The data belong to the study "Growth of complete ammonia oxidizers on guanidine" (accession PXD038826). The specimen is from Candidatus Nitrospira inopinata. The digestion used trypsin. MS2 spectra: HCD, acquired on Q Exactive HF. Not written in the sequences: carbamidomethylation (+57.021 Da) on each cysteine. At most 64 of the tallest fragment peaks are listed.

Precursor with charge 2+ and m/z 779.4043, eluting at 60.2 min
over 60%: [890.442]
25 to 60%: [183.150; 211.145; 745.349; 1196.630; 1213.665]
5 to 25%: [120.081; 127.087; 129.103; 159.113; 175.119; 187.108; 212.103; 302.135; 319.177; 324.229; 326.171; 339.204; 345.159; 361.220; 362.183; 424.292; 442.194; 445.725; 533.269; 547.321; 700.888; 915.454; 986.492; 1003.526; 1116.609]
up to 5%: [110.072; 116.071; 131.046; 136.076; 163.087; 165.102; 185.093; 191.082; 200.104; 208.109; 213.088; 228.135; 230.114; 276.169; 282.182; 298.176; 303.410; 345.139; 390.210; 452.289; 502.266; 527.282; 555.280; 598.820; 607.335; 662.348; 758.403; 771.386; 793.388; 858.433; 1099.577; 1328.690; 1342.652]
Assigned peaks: 890.442 y8, 1196.630 y11-NH3, 183.150 internal PI-CO, 211.145 internal PI, 1213.665 y11, 442.194 b4, 1003.526 y9, 547.321 y5, 986.492 y9-NH3, 175.119 y1, 324.229 internal PIL, 326.171 internal DPI, 212.103 b2-H2O, 445.725 y8++, 1116.609 y10, 131.046 b1, 555.280 b5, 345.139 b3, 1099.577 y10-NH3, 598.820 y11-NH3++, 502.266 y9++, 662.348 y6, 213.088 internal DP, 185.093 internal DP-CO, 1328.690 y12, 276.169 y2, 230.114 b2, 793.388 y7, 607.335 y11++, 527.282 a5
Candidate: (+43.01)-SVDPILPMDASITR
Estimated confidence: 90%
PTMs: carbamylation on the N-terminus | Elemental formula: C66H112N18O23S | Precursor error: +4.6 ppm | Matched intensity: 63% | Precursor neutral mass: 1556.794 Da